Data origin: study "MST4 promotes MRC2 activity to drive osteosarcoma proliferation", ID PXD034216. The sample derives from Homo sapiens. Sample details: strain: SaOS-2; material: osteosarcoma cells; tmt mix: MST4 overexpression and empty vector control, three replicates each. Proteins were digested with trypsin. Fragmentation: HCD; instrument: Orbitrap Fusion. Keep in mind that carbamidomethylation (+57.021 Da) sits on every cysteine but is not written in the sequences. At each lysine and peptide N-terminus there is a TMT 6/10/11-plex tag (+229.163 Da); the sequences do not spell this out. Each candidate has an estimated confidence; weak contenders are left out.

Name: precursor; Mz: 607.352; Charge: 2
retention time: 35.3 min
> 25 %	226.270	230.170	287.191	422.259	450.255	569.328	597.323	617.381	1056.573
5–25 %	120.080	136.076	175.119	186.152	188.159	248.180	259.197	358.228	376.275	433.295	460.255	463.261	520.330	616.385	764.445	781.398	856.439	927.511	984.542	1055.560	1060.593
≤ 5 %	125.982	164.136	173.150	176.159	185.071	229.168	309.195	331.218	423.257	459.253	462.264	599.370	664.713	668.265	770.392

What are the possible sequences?
GYFPSGK
Posterior probability: 99%
Lower-ranked matches: none

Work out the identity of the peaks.
120.080: imm F; 136.076: imm Y; 230.170: intact tag; 259.197: a1; 287.191: b1; 309.195: y4^2; 376.275: y1; 422.259: a2; 433.295: y2; 450.255: b2; 520.330: y3; 569.328: a3; 597.323: b3; 599.370: y4-H2O; 617.381: y4; 764.445: y5; 927.511: y6